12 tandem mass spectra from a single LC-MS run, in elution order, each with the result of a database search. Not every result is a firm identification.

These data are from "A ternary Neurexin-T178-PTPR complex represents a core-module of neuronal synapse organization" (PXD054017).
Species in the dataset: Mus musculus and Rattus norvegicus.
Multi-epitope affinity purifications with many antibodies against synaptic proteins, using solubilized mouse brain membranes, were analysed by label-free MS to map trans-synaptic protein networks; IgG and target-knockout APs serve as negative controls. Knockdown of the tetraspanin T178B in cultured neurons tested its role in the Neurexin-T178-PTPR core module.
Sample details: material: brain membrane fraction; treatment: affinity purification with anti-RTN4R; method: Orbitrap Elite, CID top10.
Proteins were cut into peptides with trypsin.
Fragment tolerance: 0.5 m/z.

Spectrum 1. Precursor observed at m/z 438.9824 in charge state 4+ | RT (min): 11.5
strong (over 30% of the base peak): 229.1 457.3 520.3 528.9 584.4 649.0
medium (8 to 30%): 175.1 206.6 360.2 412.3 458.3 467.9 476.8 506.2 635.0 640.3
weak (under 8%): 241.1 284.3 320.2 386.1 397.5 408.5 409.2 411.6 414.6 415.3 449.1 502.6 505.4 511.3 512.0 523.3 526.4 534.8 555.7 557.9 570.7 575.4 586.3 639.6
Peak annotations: y1 175.1, y2 360.2, y3 457.3, y3^2 229.1, y4 586.3, y9^2 557.9, b4 386.1, b9^2 476.8, b10^2 520.3, b11^2 584.4, b12^2 649.0, b9-H2O^2 467.9, y3+i 458.3
Putative peptide: ASARPRPESSQEPK[+57.0215]R, likely, 75%
Observed mass: 1751.900 Da

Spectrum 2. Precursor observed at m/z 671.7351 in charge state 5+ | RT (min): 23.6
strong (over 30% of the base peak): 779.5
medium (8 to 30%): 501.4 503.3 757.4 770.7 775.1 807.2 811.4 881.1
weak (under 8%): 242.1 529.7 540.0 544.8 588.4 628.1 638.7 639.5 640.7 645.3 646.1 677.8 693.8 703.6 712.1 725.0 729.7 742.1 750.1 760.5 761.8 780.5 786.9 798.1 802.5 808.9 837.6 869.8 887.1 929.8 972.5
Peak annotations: none
Putative peptide: not identified
Observed mass: 3353.639 Da

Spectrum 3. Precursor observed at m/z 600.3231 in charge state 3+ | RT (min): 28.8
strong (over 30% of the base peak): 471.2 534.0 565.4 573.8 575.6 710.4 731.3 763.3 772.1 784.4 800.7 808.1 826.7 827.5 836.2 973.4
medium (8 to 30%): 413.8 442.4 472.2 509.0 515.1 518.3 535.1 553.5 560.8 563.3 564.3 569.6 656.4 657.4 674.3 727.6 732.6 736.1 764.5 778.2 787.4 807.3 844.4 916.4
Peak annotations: y4 471.2, y5 656.4, y6 784.4, y7^2 442.4, y12^2 736.1, y13^2 800.7, y13^3 534.0, y14^2 836.2, b6 674.3, b7 787.4, b8 916.4, y9^2 or b10-H2O^2 563.3, y4+i 472.2
Putative peptide: KAESEELEVQK[+57.0215]PQVK, unlikely, 35%; alternatively KAESEELE[+57.0215]VQKPQVK, unlikely, 20%; alternatively KAESE[+57.0215]ELEVQKPQVK, unlikely, 5%; alternatively KAESEE[+57.0215]LEVQKPQVK, unlikely, 5%
Observed mass: 1797.947 Da

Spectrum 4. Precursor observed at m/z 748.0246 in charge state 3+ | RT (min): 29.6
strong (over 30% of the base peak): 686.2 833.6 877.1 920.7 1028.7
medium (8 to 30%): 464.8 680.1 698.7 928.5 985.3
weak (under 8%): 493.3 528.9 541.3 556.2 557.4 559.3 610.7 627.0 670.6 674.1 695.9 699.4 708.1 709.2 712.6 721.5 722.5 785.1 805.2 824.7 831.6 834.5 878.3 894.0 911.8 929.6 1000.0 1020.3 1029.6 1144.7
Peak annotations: y9 831.6, y10 928.5, y10^2 464.8, y11^2 557.4, y14^2 698.7, y16^2 785.1, y17^2 833.6, y18^2 877.1, y19^2 920.7, y20^2 985.3, y21^2 1028.7, y21^3 686.2, y21-H2O^3 680.1, b6-H2O 559.3, y10+i 929.6
Putative peptide: SVSESSPGDSPVK[+57.0215]PPEGSSGAAR, unlikely, 35%; alternatively SVSESSPGD[+57.0215]SPVKPPEGSSGAAR, unlikely, 30%
Observed mass: 2241.052 Da

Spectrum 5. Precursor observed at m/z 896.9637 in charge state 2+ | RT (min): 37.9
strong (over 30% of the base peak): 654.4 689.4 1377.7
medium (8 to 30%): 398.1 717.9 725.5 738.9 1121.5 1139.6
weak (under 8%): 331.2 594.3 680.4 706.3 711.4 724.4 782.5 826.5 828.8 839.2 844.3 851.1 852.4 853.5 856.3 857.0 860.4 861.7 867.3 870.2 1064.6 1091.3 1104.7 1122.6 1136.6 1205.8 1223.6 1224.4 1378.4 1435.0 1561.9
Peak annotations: y3 331.2, y6 654.4, y7 725.5, y8 826.5, y12 1223.6, y14 1377.7, y14^2 689.4, y15^2 738.9, y16^2 782.5, b12 1139.6, b16 1561.9, y12-H2O 1205.8, y14-H2O^2 680.4, b4-H2O 398.1, b12-H2O 1121.5
Putative peptide: [+57.0215]-ATSVPGPTQATAPPEVGR, likely, 65%
Observed mass: 1791.913 Da

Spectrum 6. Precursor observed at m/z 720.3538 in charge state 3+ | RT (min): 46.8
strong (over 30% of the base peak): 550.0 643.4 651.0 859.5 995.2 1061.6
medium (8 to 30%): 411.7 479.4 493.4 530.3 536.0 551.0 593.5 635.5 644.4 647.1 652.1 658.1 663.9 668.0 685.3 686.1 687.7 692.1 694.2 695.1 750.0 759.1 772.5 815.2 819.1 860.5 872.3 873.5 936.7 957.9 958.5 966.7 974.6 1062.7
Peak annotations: none
Putative peptide: none found
Observed mass: 2158.040 Da

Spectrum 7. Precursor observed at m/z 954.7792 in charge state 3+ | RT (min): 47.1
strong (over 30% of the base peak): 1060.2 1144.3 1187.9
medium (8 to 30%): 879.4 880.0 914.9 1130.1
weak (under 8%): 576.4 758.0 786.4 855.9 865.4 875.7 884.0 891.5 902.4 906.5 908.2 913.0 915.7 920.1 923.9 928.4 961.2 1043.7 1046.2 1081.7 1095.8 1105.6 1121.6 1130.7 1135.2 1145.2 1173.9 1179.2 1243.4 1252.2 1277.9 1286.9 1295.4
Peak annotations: y9 1043.7, y15^2 879.4, y18^2 1060.2, y19^2 1095.8, y20^2 1144.3, y21^2 1187.9, b6 576.4, b11 1105.6
Putative peptide: SSVSQSPAPTYPS[+27.9949]DSHYTSLEQNVPR, unlikely, 15%; alternatively SSVSQSPAPTYPSDS[+27.9949]HYTSLEQNVPR, unlikely, 15%
Observed mass: 2861.316 Da

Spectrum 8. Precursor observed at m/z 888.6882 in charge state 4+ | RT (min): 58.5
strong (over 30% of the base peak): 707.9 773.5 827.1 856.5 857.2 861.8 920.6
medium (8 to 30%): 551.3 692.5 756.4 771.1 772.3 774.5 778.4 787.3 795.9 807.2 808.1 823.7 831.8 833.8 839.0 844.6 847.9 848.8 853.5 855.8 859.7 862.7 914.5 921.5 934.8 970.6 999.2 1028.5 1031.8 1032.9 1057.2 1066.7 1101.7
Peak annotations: y11 1101.7, y11^2 551.3, y14^2 707.9, y16^2 808.1, y17^2 856.5, y19^2 920.6, y21^2 1028.5, b12^2 692.5, y8-NH3 853.5
Putative peptide: LPH[+57.0215]NATTGYEELLSEAGPAEPTDSSGALQGGLRR, unlikely, 15%; alternatively LPHNATTGYEE[+57.0215]LLSEAGPAEPTDSSGALQGGLRR, unlikely, 5%; alternatively LPHNATTGYE[+57.0215]ELLSEAGPAEPTDSSGALQGGLRR, unlikely, 5%; alternatively [+57.0215]-LPHNATTGYEELLSEAGPAEPTDSSGALQGGLRR, unlikely, 5%
Observed mass: 3550.724 Da

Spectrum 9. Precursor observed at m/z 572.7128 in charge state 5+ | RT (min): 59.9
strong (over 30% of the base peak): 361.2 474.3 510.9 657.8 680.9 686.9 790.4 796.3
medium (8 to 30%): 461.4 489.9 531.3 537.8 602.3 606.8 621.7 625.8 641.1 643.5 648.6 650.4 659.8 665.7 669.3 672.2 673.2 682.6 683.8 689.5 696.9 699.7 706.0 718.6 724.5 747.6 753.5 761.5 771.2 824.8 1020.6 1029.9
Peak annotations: none
Putative peptide: unidentified
Observed mass: 2858.528 Da

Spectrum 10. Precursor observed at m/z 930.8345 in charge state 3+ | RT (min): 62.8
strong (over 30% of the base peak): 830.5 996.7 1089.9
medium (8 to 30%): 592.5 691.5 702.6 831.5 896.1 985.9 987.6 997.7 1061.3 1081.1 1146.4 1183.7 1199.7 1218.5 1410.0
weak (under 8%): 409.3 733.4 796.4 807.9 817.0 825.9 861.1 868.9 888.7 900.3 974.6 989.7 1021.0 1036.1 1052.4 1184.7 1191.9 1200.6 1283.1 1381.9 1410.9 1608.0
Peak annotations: y3 409.3, y7 733.4, y8 830.5, y11 1183.7, y11^2 592.5, y13 1381.9, y13^2 691.5, y19^2 985.9, y20^2 1061.3, y21^2 1089.9, y22^2 1146.4, y24^2 1218.5, y25^2 1283.1, b10 989.7, b12 1199.7, b14 1410.0, b16 1608.0, b24^2 1191.9, y21-H2O^2 or y21-NH3^2 1081.1, y8+i 831.5, y11+i 1184.7, b12+i 1200.6, b14+i 1410.9
Putative peptide: LLEGSLGEPAPLPLPTPQQPPAGVPHR with a sodium ion in place of a proton (+21.982 Da) (unlocalised), probable, 90%
Observed mass: 2789.482 Da

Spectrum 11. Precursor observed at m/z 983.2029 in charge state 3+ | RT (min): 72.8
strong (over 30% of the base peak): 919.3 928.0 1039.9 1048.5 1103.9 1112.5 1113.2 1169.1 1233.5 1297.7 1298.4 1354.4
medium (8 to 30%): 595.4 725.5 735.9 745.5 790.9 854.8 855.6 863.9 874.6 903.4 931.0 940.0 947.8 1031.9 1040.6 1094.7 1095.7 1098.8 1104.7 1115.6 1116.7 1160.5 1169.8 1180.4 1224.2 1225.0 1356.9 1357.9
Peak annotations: y5 745.5, y6 874.6, y8 1115.6, y10 1356.9, y13^2 863.9, y16^2 1048.5, y17^2 1112.5, y18^2 1169.1, b6 725.5, b9 1094.7, y13-H2O^2 854.8, b5-NH3 595.4, y10+i 1357.9
Putative peptide: LQLEQIQQLQQQLQLQLEEQK[+57.0215]QR, unlikely, 20%; alternatively LQLEQIQQLQQQLQLQLEE[+57.0215]QKQR, unlikely, 10%; alternatively LQLEQIQQLQQQLQLQLE[+57.0215]EQKQR, unlikely, 5%
Observed mass: 2946.587 Da

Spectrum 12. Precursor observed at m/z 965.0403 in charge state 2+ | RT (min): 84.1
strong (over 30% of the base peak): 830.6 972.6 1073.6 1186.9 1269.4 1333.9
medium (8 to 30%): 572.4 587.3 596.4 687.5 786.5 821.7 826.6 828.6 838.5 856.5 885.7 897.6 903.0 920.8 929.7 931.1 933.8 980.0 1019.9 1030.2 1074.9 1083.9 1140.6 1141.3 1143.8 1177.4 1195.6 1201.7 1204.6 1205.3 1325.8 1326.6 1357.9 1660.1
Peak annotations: y6 572.4, y7 687.5, y8 786.5, y9 885.7, y10 972.6, y11 1073.6, y12 1186.9, y13 1333.9, y16 1660.1, y16^2 830.6, b5 596.4, b7 856.5, b10 1143.8, b12 1357.9, b7-H2O 838.5, a7 828.6, a8 929.7
Putative peptide: [+27.9949]-KLPNDFLTSVVDLIGAAK, probable, 85%
Error: +2.2 ppm
Bonds covered: 9 of 17
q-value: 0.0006
Observed mass: 1928.066 Da